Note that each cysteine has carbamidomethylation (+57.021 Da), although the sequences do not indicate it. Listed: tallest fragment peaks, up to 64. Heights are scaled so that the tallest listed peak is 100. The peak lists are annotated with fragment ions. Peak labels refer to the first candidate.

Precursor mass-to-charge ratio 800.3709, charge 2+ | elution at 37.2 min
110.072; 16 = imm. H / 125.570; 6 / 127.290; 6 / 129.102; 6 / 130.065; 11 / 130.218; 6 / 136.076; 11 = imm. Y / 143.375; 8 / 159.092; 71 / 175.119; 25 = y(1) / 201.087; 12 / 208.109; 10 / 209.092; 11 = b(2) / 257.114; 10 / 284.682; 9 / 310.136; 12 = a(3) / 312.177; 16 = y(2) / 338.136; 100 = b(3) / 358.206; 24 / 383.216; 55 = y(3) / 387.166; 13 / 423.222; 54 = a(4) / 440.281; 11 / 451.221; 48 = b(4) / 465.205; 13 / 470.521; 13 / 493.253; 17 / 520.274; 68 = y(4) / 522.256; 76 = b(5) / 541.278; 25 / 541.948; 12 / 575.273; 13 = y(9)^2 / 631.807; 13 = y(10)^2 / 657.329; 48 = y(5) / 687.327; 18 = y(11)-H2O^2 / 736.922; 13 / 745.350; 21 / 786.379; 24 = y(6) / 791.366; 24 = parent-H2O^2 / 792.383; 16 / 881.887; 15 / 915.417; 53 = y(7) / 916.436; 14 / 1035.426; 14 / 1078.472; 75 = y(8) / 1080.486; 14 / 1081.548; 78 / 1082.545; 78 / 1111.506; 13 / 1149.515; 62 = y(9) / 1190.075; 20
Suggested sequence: [-17.0265]-QPELAYEEHHAHR 99%
Elemental formula: C70H98N22O22
Precursor error: +2.9 ppm
Intensity explained: 59%
Bonds covered: 11 of 12
Order taken from the database: Q1-P2

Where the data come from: Sample origin: Homo sapiens. The peptide ions were fragmented by HCD.